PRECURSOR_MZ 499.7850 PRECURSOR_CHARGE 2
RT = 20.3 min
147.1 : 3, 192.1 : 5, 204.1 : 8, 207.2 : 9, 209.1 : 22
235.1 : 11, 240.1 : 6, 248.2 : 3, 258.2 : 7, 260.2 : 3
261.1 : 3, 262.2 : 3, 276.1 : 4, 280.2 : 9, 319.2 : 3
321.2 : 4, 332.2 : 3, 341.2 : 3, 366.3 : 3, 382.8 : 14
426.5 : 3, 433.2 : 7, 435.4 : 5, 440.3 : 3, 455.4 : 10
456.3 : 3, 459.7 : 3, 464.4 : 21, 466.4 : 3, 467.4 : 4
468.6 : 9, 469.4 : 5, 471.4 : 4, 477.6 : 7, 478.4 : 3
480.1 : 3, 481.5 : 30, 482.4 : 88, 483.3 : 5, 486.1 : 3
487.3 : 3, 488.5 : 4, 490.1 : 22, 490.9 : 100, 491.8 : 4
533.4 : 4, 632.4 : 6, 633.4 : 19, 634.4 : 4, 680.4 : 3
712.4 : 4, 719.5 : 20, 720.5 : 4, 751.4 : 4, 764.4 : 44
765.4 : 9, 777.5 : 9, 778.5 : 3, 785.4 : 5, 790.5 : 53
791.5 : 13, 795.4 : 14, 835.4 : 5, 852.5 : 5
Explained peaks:
- 147.1: y1
- 209.1: b2
- 248.2: y2
- 280.2: b3
- 455.4: y9-H2O(2+)
- 464.4: y9(2+)
- 466.4: b5
- 490.9: prec-H2O(2+)
- 533.4: y5
- 632.4: y6
- 719.5: y7
- 720.5: y7 iso1
- 751.4: b8
- 790.5: y8
- 791.5: y8 iso1
- 852.5: b9
Candidate: AHASVSVVTK
Estimated probability: 99%
Mods: none
Formula: C43H75N13O14
Monoisotopic mass: 997.5556 Da
Protein: Phosphoglycerate kinase (pgk, A0A1M6EF15)
Precursor neutral mass: 997.555 Da
Order not shown by the fragments: S6-V8

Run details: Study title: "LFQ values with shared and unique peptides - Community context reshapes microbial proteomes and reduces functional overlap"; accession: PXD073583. Cell pellets sonicated, proteins separated by SDS-PAGE with in-gel digestion, or S-Trap plus basic pH reversed-phase fractionation for pairwise pellets; supernatants enriched with StrataClean beads then gel. C18 nanoLC, CID data-dependent MS/MS on LTQ Orbitrap, Velos Pro or Elite. Conditions of this sample: medium: YCFA medium. Digestion protease: trypsin. Fragmentation was done with CID. Fragment masses are of low resolution, good to about 0.5 m/z.